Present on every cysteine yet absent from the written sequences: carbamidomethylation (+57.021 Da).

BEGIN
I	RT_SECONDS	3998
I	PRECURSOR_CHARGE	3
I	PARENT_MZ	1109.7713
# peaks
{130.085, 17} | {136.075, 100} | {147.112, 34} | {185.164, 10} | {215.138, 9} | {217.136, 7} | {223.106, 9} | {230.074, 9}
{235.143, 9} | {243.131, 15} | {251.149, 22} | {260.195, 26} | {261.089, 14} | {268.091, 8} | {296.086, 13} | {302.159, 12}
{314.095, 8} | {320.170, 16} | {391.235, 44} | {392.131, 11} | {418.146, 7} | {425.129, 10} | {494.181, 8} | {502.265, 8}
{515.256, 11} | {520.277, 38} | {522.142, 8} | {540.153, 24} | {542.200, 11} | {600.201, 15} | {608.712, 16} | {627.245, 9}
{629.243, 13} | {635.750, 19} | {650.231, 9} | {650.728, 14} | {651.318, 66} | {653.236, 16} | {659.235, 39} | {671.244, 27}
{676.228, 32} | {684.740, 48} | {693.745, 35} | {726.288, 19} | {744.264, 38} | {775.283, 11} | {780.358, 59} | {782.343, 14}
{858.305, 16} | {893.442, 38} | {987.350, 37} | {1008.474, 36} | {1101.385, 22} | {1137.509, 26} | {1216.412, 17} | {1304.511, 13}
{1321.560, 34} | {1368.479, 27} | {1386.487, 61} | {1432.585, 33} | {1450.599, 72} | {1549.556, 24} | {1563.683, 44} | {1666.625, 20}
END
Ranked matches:
1. HLS(ph)PNDNENDTSYVIES(ph)DEDLEMEMLK (confidence 0.99)
PTMs: phosphorylation on S3 and phosphorylation on S17
Elemental formula: C131H205N33O60P2S2
Monoisotopic mass: 3326.2921 Da
Mass error: -0.0 ppm
From protein: Bifunctional 3'-5' exonuclease/ATP-dependent helicase WRN (WRN, Q14191)
Precursor neutral mass: 3326.292 Da
Residues the ladder does not order: H1-L2, P4-N5, S12-V14, I15-D18
Assignments: y1-NH3 at 130.085, immonium Y at 136.075, y1 at 147.112, IE-CO internal at 215.138, ND internal at 230.074, IE internal at 243.131, b2 at 251.149, y2 at 260.195, EM internal at 261.089, b3-H3PO4 at 320.170, y3 at 391.235, MEM internal at 392.131, b3 at 418.146, b8^2+ at 494.181, y4-H2O at 502.265, y4 at 520.277, b9-H2O^2+ at 542.200, b10-NH3^2+ at 600.201, b10^2+ at 608.712, b5 at 629.243, b11-H2O^2+ at 650.231, b11-NH3^2+ at 650.728, y5 at 651.318, b11^2+ at 659.235, b12-H2O^2+ at 693.745, b6 at 744.264, b13-H2O^2+ at 775.283, y6 at 780.358, y13-H3PO4^2+ at 782.343, b7 at 858.305, y7 at 893.442, b8 at 987.350, y8 at 1008.474, b9 at 1101.385, y9 at 1137.509, b10 at 1216.412, y11-H3PO4 at 1321.560, b12-H2O at 1386.487, y12-H3PO4 at 1450.599, b13-H2O at 1549.556, y13-H3PO4 at 1563.683, b14 at 1666.625

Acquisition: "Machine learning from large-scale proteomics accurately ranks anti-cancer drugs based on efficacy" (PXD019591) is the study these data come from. Biological source: Homo sapiens. The sample: material: cancer cell line. Proteins were digested with trypsin. MS instrument: Q Exactive Plus.